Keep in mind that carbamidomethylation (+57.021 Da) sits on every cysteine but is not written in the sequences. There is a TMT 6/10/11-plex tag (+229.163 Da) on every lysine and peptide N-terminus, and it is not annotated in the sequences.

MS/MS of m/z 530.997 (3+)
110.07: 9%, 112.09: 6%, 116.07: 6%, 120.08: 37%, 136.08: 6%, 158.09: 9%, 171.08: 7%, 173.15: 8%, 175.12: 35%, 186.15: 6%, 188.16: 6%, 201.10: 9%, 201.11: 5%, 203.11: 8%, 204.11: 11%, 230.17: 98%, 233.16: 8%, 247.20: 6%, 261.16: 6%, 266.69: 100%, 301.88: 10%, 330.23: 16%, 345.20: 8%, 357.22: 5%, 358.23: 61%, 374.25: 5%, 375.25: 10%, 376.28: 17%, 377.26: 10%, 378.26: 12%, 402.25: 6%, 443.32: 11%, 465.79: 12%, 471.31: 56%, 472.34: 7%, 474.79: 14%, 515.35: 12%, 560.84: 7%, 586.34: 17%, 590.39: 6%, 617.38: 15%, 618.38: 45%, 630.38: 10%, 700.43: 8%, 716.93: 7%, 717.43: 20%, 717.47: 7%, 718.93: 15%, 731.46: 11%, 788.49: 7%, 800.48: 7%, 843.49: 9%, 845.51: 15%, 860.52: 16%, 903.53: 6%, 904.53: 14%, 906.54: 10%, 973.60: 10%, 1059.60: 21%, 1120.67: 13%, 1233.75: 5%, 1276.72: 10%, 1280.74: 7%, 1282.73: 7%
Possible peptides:
- QIFLGGVDKR - near certain
Theoretical neutral mass: 1589.9659 Da
Protein match: ADP/ATP translocase 2 (Slc25a5, P51881)
Observed mass: 1589.969 Da
Fragment ions:
175.12  y1
266.69  y2^2
402.25  y5^2
860.52  y6
973.60  y7
1120.67  y8
560.84  y8^2
1233.75  y9
617.38  y9^2
358.23  b1
471.31  b2
618.38  b3
731.46  b4
788.49  b5
845.51  b6
1059.60  b8
158.09  y1-17
515.35  y2-17
630.38  y3-17
843.49  y6-17
700.43  b9-17^2
330.23  a1
443.32  a2
590.39  a3
233.16  internal IF-28
261.16  internal IF
112.09  Imm-R-17
120.08  Imm-F
230.17  tag ion

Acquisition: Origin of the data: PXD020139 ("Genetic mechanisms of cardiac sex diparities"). organism=Mus musculus. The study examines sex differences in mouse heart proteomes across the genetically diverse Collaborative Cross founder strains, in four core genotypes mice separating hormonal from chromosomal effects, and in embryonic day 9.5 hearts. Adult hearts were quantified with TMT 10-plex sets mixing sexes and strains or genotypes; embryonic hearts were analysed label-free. Recorded for this sample: material: heart; mixed conditions: sexes and strains or genotypes in one TMT set; fraction: 3. Digestion protease: trypsin. How were the spectra acquired? On Q Exactive HF, using HCD.